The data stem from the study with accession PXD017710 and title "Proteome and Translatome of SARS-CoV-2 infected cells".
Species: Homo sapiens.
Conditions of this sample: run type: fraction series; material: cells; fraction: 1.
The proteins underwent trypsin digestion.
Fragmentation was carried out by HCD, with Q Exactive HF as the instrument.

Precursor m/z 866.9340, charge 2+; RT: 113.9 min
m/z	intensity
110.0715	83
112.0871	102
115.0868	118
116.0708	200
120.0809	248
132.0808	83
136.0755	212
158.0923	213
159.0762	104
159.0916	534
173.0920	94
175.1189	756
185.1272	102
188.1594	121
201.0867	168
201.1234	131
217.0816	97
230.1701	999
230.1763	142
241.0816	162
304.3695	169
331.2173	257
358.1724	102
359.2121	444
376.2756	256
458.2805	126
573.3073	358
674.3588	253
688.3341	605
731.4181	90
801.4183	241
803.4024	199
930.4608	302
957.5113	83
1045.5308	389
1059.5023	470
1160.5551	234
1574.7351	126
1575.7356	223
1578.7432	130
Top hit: [TMT6plex]-EVDDLEQ[Deamidated]WIAER (99%)
Elemental formula: C73[13C]4H118N17[15N]O27; Calculated monoisotopic mass: 1731.8518 Da; Share of listed intensity explained: 71%; Bonds covered: 8 of 11; Organism: Homo sapiens; Observed mass: 1731.853 Da; Stretches of unproven order: W8-E11
Assignments: 175.1189: y1 +R | 674.3588: y5 | 803.4024: y6 +Q[Deamidated] | 1045.5308: y8 +LE | 1160.5551: y9 +D | 359.2121: b1 +[TMT6plex]-E | 458.2805: b2 +V | 573.3073: b3 +D | 688.3341: b4 +D | 801.4183: b5 +L | 930.4608: b6 +E | 1059.5023: b7 +Q[Deamidated] | 158.0923: y1-NH3 | 358.1724: y3-NH3 | 331.2173: a1 | 173.0920: int. AE-CO | 185.1272: int. IA | 201.0867: int. AE | 112.0871: R-NH3 immonium | 159.0916: W immonium | 230.1701: whole tag